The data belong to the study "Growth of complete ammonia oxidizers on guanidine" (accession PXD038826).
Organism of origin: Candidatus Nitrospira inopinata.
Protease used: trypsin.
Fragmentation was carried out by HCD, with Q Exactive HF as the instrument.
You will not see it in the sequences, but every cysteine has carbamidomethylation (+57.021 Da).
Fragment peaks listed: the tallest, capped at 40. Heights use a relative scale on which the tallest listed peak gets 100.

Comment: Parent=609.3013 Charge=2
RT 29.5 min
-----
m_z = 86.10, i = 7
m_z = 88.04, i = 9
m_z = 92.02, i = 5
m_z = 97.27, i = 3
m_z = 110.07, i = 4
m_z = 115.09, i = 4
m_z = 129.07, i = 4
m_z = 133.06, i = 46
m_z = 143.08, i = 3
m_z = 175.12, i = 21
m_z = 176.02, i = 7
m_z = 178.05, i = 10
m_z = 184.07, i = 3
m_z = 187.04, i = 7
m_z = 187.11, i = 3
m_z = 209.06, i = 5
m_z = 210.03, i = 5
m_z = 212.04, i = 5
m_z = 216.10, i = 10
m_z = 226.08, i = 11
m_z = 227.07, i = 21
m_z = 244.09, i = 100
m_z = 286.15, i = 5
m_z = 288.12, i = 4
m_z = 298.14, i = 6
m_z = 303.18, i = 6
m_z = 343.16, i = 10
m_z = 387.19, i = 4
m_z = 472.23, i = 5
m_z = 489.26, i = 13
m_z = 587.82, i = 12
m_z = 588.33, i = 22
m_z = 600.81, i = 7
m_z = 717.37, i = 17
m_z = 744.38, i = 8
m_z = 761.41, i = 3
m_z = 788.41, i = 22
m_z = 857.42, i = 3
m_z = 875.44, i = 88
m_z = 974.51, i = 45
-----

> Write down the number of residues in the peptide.
Peptide length = 10 residues.

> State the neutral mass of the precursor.
Subtract 1.00728 from the m/z and multiply the result by 2: 1216.588 Da.

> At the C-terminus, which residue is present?
That is arginine (R).

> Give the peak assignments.
175.12 y(1)+; 303.18 y(2)+; 489.26 y(3)+; 588.33 y(4)+; 717.37 y(5)+; 788.41 y(6)+; 875.44 y(7)+; 974.51 y(8)+; 244.09 b(2)+; 343.16 b(3)+; 286.15 y(2)-NH3+; 472.23 y(3)-NH3+; 857.42 y(7)-H2O+; 226.08 b(2)-H2O+; 227.07 b(2)-NH3+; 88.04 a(1)+; 216.10 a(2)+; 187.11 internal VS; 288.12 internal SAE; 387.19 internal VSAE

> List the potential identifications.
DQVSAEVWQR
Confidence: confident, 99%
Other candidates: none in contention

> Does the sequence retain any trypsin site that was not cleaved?
Zero.

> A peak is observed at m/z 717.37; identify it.
That peak, m/z 717.37, is y(5)+: the last 5 residues (EVWQR), charge 1+.

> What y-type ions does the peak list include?
y1, y2, y3, y4, y5, y6, y7 and y8.